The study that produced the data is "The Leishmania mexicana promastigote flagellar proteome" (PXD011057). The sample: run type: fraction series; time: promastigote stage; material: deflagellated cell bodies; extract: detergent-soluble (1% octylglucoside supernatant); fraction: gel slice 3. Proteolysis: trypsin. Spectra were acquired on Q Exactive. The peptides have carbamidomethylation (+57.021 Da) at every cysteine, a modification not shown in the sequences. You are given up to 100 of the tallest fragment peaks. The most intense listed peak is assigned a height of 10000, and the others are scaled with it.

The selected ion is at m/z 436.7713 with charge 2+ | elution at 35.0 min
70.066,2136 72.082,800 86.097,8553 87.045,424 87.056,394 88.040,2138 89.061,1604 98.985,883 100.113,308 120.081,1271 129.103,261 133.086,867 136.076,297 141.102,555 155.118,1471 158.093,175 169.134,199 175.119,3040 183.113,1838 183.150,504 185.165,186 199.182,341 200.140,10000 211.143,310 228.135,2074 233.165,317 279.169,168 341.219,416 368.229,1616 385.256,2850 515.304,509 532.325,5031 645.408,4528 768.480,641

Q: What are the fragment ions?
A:
175.119  y1+ +R
385.256  y3+ +PI
532.325  y4+ +F
645.408  y5+ +I
228.135  b2+ +NL
341.219  b3+ +I
158.093  y1-NH3+
368.229  y3-NH3+
515.304  y4-NH3+
87.056  a1+
200.140  a2+
183.150  PI-CO internal
211.143  PI internal
70.066  immonium P
86.097  immonium L/I
120.081  immonium F

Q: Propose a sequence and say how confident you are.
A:
1. NLIFPIR	high

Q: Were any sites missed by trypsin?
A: No missed cleavages.